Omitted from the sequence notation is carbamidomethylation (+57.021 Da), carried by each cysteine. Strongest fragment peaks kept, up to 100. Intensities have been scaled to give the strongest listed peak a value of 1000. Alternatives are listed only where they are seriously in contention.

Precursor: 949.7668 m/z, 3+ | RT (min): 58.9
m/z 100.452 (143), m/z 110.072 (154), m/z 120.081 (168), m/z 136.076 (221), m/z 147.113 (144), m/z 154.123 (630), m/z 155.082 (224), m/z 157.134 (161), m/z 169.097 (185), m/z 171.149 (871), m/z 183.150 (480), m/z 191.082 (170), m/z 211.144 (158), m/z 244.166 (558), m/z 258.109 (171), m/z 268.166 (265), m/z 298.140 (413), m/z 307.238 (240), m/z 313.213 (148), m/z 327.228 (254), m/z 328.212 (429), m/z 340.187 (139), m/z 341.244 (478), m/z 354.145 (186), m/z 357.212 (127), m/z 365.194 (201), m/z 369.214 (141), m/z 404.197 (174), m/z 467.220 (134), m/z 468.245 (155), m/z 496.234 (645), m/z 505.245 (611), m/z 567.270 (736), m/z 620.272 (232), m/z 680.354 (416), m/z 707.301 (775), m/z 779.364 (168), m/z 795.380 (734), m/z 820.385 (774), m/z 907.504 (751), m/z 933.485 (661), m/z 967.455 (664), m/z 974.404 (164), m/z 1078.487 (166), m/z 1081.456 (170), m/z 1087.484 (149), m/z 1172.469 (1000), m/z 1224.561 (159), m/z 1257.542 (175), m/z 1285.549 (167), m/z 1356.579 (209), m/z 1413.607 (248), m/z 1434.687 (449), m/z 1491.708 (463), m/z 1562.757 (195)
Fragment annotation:
110.072,imm(H)
120.081,imm(F)
147.113,y1
155.082,internal-GP
183.150,internal-PL-28
211.144,internal-PL
244.166,y2
258.109,internal-EQ
268.166,internal-GPL
340.187,internal-PLE
365.194,b3
404.197,y3
468.245,internal-PLEQ
496.234,b4
505.245,y4
567.270,b5
620.272,y5
680.354,b6
707.301,y6
795.380,b7
820.385,y7
967.455,y8
1078.487,y9-17
1172.469,b10
1224.561,y10
1285.549,b11
1356.579,b12
1413.607,b13
1434.687,y12
1491.708,y13
1562.757,y14
Top candidate: (+43.01)-AIHMALDCCGIAGPLEQFISDTCPK (0.80)
Neutral mass: 2846.279 Da

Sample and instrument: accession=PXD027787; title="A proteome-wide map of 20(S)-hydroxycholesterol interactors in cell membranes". Derived from Mus musculus. A biotinylated, photoreactive chemoproteomics probe mimicking the osteogenic oxysterol 20(S)-hydroxycholesterol was used to map its protein interactors in membranes of living mouse fibroblasts. Probe pulldowns with competition by 20(S)-hydroxycholesterol and related sterols were quantified by TMT multiplexing or label-free analysis. Sample details: strain: NIH3T3; material: cell lysate; extract: biotinylated 20(S)-hydroxycholesterol probe pulldown. Enzyme used for proteolysis: trypsin. Fragmentation by HCD.